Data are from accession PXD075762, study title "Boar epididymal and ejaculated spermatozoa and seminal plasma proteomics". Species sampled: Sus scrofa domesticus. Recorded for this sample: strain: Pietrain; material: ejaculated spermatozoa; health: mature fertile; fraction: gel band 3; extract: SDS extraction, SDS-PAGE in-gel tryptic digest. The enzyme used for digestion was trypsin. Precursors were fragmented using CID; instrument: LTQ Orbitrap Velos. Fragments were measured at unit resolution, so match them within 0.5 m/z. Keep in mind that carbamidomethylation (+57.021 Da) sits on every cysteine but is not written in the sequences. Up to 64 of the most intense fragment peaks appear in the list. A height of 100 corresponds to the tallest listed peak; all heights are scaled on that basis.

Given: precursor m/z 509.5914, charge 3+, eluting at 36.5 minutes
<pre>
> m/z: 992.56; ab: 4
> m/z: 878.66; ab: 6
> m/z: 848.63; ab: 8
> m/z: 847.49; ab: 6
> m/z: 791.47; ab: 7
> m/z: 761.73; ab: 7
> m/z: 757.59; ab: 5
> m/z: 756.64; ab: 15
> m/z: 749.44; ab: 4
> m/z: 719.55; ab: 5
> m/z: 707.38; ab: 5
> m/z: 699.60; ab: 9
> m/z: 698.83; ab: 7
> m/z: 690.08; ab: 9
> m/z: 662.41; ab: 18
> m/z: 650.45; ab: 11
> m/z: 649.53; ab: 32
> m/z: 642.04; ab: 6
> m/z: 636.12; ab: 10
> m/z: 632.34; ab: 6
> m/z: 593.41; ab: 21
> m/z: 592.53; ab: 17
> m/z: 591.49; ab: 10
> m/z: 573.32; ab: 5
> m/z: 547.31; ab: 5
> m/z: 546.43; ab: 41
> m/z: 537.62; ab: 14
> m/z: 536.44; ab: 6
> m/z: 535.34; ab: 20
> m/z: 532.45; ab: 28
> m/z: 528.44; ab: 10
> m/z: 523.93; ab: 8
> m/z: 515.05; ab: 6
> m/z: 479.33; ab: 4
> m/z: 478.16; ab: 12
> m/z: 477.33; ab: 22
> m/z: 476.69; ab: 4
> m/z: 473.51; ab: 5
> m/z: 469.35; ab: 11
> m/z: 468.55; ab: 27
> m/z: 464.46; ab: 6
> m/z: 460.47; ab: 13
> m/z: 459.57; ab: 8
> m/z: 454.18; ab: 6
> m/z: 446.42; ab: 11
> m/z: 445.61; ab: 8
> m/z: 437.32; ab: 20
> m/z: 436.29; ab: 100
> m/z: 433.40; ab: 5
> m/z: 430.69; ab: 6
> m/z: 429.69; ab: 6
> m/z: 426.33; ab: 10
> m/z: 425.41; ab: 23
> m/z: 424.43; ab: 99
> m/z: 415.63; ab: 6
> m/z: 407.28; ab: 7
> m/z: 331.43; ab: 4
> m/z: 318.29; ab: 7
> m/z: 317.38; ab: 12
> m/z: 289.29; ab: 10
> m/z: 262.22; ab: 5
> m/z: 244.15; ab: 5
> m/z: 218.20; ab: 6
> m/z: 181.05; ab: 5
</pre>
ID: LDKYAASENVFNR, probability 99%
Modified residues: none | Theoretical neutral mass: 1525.7525 Da | Mass error: -0.1 ppm | Explained intensity: 48% | Bonds covered: 8 of 12 | Order taken from the database: D2-A5, N12-R13
Assignments: y_3 436.29, y_7-H2O++ 424.43, b_10++ 546.43, y_5 649.53, y_4 535.34, y_3 13C 437.32, b_6 662.41, y_5 13C 650.45, y_2 289.29, b_5 591.49, y_7-H2O 847.49, y_5-NH3 632.34, y_4 13C 536.44, y_7++ 433.40, b_5-H2O 573.32, y_12++ 707.38, b_7 749.44, b_9 992.56